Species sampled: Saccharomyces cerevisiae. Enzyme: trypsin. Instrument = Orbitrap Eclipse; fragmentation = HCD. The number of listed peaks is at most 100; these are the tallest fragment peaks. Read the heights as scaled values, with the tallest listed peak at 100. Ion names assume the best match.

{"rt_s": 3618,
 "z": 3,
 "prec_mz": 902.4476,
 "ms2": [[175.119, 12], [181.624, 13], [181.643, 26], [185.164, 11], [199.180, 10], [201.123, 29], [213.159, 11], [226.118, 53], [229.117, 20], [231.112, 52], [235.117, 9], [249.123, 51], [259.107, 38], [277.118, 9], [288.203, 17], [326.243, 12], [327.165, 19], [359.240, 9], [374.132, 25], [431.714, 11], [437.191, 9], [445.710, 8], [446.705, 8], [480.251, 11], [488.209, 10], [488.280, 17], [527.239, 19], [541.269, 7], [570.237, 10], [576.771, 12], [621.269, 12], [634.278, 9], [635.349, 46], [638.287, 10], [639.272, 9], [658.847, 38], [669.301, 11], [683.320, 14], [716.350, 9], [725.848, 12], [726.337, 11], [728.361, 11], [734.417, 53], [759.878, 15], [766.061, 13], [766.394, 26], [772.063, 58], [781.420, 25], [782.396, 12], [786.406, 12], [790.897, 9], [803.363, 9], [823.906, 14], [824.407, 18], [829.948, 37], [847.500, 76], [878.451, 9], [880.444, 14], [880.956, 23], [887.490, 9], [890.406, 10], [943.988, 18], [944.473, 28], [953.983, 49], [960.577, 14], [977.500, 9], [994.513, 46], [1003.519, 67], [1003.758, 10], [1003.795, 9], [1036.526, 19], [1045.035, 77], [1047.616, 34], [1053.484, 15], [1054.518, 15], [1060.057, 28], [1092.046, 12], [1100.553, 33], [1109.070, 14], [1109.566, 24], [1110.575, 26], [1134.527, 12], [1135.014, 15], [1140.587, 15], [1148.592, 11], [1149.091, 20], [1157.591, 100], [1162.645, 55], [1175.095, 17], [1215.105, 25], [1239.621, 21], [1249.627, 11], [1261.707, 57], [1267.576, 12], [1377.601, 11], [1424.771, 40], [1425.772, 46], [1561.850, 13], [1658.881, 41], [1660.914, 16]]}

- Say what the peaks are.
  {"175.119": "y1 +R", "288.203": "y2 +L", "359.240": "y3 +A", "488.280": "y4 +E", "635.349": "y5 +F", "734.417": "y6 +V", "847.500": "y7 +L", "960.577": "y8 +I", "1047.616": "y9 +S", "1162.645": "y10 +D", "1261.707": "y11 +V", "1424.771": "y12 +Y", "781.420": "y13++ +H", "1658.881": "y14 +P", "829.948": "y14++", "943.988": "y16++ +NN", "994.513": "y17++ +T", "1045.035": "y18++ +T", "1109.070": "y19++ +Q", "1157.591": "y20++ +P", "772.063": "y20+++", "1215.105": "y21++ +D", "277.118": "b2 +EF", "878.451": "y15-NH3++", "1036.526": "y18-NH3++", "1100.553": "y19-NH3++", "1148.592": "y20-H2O++", "259.107": "b2-H2O", "374.132": "b3-H2O", "249.123": "a2", "185.164": "int. LV-CO", "201.123": "int. SI", "213.159": "int. LV", "226.118": "int. PQ", "235.117": "int. PH", "326.243": "int. ILV", "327.165": "int. PQT", "488.209": "int. FDPQ", "1109.566": "y19++ isotope", "1149.091": "y20-H2O++ isotope", "1425.772": "y12 isotope"}

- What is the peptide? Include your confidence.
  EFDPQTTNNPHYVDSILVFEALR (prob. 90%)